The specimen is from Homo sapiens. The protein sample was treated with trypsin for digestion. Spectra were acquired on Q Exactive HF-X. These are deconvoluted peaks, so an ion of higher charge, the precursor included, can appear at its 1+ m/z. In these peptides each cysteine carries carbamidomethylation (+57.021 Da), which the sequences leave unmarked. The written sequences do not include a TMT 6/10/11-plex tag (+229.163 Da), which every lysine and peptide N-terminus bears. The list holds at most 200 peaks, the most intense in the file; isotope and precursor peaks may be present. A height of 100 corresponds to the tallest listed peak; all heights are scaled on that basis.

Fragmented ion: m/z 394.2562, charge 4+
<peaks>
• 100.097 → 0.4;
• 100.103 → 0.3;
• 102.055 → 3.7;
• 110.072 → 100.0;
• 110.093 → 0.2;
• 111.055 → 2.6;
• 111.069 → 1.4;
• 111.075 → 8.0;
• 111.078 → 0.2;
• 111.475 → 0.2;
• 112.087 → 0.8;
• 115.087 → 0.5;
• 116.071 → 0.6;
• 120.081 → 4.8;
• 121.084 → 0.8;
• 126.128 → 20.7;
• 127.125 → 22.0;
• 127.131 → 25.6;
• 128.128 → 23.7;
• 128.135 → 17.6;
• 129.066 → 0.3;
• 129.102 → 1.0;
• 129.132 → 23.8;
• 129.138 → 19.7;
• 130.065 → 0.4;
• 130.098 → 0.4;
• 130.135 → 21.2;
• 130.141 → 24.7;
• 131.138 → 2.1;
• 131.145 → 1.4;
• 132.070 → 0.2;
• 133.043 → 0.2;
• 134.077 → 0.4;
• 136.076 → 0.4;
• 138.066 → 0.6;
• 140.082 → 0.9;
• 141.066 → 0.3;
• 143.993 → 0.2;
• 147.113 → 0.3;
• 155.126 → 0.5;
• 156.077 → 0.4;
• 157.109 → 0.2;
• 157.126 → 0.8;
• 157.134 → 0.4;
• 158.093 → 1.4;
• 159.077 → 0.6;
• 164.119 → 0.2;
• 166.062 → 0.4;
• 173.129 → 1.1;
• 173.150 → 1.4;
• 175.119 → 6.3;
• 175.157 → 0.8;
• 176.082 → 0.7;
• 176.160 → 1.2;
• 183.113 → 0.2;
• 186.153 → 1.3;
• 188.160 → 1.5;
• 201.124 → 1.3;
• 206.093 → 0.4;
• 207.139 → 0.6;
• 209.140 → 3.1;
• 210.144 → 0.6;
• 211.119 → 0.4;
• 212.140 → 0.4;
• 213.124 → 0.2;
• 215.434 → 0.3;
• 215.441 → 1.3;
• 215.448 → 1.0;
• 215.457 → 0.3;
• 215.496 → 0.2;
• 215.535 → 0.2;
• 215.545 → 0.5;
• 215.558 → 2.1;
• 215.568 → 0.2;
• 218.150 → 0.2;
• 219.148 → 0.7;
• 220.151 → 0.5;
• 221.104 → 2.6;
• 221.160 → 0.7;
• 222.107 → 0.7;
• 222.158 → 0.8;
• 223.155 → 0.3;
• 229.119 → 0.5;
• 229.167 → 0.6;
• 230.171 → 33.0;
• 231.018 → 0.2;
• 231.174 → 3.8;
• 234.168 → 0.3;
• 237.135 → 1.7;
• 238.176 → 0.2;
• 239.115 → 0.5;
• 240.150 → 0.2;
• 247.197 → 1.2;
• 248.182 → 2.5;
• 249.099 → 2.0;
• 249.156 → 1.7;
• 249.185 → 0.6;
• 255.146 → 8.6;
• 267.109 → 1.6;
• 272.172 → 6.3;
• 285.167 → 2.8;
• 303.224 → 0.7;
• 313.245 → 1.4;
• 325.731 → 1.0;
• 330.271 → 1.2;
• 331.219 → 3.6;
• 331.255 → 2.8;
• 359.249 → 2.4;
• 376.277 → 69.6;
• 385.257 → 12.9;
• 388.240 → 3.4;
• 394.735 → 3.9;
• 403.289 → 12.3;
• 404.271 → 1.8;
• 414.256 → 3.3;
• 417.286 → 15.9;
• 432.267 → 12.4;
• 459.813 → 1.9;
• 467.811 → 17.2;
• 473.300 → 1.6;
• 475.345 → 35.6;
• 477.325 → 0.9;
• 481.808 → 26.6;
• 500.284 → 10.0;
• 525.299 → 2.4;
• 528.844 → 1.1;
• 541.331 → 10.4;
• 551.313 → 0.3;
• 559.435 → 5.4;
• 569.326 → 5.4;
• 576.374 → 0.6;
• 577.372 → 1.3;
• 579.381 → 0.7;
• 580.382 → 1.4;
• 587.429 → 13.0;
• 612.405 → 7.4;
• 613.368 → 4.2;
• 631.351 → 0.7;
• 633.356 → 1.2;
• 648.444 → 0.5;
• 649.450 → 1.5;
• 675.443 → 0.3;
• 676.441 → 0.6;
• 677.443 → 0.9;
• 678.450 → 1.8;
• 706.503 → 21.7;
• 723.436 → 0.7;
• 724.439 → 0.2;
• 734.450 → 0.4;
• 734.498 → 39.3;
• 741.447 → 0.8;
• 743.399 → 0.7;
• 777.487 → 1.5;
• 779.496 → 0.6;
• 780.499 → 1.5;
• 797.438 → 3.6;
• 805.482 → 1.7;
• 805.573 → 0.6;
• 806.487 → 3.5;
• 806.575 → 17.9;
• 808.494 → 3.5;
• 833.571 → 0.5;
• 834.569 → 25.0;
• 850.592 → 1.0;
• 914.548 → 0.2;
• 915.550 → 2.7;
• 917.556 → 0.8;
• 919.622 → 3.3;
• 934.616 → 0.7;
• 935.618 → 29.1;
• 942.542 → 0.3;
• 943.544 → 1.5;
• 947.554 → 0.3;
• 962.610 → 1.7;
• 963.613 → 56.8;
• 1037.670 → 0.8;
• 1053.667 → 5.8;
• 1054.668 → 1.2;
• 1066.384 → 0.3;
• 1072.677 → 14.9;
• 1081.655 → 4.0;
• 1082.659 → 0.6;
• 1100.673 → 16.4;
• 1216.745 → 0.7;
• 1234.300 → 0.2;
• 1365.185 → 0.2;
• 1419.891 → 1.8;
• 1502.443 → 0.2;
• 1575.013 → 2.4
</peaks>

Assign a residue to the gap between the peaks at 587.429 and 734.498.
Delta = 147.069; match: phenylalanine (F) (residue mass 147.068).

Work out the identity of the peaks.
imm(E) at 102.055, imm(H) at 110.072, imm(F) at 120.081, imm(F) 13C at 121.084, reporter at 126.128, reporter at 127.125, reporter at 127.131, reporter at 128.128, reporter at 128.135, reporter at 129.132, reporter at 129.138, reporter at 130.135, reporter at 130.141, reporter at 131.138, reporter at 131.145, internal VE-CO at 201.124, internal HV-CO at 209.140, internal HV-CO 13C at 210.144, internal VE at 229.119, intact tag at 230.171, intact tag 13C at 231.174, internal HV at 237.135, y2++ at 238.176, internal EH-CO at 239.115, internal EH-H2O at 249.099, internal EH at 267.109, y1-NH3+ at 359.249, y1+ at 376.277, b3++ at 417.286, b4-NH3++ at 473.300, y2+ at 475.345, b4++ at 481.808, b5-H2O++ at 541.331, a1+ at 559.435, b1+ at 587.429, y3+ at 612.405, a2+ at 706.503, y4-H2O+ at 723.436, y4-H2O+ 13C at 724.439, b2+ at 734.498, y4+ at 741.447, a3+ at 805.573, b3+ at 833.571, a4+ at 934.616, b4+ at 962.610, b5-H2O+ at 1081.655, b5-H2O+ 13C at 1082.659

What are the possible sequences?
KFVEHVK [99%]

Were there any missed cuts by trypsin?
n = 1; after K1.

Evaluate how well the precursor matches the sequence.
By calculation the m/z is 394.2563, which means an error of -0.2 ppm.